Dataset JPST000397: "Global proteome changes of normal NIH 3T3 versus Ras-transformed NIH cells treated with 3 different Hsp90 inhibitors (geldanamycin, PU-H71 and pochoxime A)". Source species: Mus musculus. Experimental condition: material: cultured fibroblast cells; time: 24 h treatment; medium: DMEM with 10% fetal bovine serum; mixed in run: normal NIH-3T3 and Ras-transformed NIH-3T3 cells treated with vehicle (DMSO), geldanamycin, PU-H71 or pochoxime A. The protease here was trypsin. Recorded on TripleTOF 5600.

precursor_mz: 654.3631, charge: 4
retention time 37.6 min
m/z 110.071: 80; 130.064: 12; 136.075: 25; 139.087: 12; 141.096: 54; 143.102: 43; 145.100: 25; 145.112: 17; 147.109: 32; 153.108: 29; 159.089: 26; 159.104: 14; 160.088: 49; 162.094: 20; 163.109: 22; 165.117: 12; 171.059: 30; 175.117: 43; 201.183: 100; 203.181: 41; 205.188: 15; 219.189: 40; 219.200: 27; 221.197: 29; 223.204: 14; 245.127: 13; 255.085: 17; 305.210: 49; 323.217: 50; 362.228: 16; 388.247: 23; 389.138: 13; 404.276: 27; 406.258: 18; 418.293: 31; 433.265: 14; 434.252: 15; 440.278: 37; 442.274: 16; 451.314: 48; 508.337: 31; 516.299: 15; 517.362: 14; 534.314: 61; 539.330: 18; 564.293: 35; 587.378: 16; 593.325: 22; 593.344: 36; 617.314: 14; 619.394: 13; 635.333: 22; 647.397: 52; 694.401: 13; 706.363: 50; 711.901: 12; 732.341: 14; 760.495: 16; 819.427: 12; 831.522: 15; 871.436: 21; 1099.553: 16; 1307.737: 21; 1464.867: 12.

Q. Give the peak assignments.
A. 110.071 = imm. H; 136.075 = imm. Y; 175.117 = y1; 245.127 = y2-NH3; 305.210 = intact tag; 406.258 = b1; 516.299 = b2-H2O; 534.314 = b2; 593.344 = y5; 647.397 = b3; 760.495 = b4; 831.522 = b5; 871.436 = y7; 1099.553 = y9

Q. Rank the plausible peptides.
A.
#1 (itraq8)-TQLIAHDK(itraq8)EVYDIAFSR [very strong, 99%]

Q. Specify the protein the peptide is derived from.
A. DDB1- and CUL4-associated factor 7 (Dcaf7, P61963), residues 168 to 184.